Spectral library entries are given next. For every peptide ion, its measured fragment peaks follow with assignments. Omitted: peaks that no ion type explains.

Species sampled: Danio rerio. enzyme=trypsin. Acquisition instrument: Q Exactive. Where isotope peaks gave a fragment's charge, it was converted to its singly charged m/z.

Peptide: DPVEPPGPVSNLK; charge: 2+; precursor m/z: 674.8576
102.055 3 immonium E
129.102 9 y1-H2O
130.086 6 y1-NH3
147.113 13 y1
155.081 3 PG internal
169.134 7 PV-CO internal
185.092 8 a2
197.128 4 PV internal
213.087 16 b2
284.160 4 a3
294.144 8 b3-H2O
312.155 21 b3
326.171 4 PVE internal
441.198 18 b4
461.271 3 y4
714.415 8 y7
811.468 20 y8
890.500 3 y9-H2O
908.518 100 y9
Match probability: 0.99

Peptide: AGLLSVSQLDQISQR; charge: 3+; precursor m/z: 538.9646
101.072 26 a2
175.119 43 y1
242.150 57 b3
390.209 100 y3
503.292 47 y4
523.323 15 b6-H2O
614.323 18 y5-NH3
631.351 56 y5
746.376 84 y6
859.459 38 y7
1074.541 22 y9
Match probability: 0.99

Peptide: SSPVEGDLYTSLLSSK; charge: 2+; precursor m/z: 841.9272
102.056 8 immonium E
129.102 15 y1-H2O
136.076 22 immonium Y
147.076 8 a2
147.113 18 y1
169.133 100 PV-CO internal
197.128 56 PV internal
234.145 11 y2
254.113 21 b3-H2O
272.123 10 b3
321.177 27 y3
326.170 41 PVE internal
434.261 18 y4
498.219 22 PVEGD internal
547.342 8 y5
634.376 11 y6
735.423 20 y7
898.487 24 y8
1011.571 21 y9
1126.597 8 y10
1183.619 60 y11
1312.661 83 y12
1411.728 16 y13
1508.783 87 y14
Match probability: 0.99

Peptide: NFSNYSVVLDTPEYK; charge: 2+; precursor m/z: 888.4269
102.055 10 immonium E
120.081 66 immonium F
129.102 20 y1-H2O
130.086 12 y1-NH3
136.076 37 immonium Y
147.113 22 y1
202.082 13 SN internal
223.107 21 YS-CO internal
227.103 13 PE internal
234.123 98 a2
245.091 14 b2-NH3
251.102 19 YS internal
262.119 70 b2
310.176 35 y2
331.141 21 b3-H2O
349.154 18 b3
390.165 11 PEY internal
536.272 100 y4
626.255 17 b5
637.318 68 y5
752.342 30 y6
865.431 41 y7
964.492 69 y8
1063.558 28 y9
1150.593 55 y10
1313.641 19 y11
1427.690 16 y12
1514.710 21 y13
Match probability: 0.99

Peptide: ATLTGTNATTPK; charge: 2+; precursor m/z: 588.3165
129.102 40 y1-H2O
130.086 9 y1-NH3
145.097 32 a2
147.113 26 y1
155.081 16 b2-H2O
173.092 36 b2
187.144 26 TL-CO internal
197.128 9 TL-H2O internal
215.139 27 TL internal
226.155 8 y2-H2O
244.165 37 y2
268.166 41 b3-H2O
345.213 16 y3
631.339 7 y6
732.386 14 y7
771.394 7 y8-H2O
789.407 84 y8
872.442 12 y9-H2O
890.456 100 y9
1003.538 27 y10
Match probability: 0.99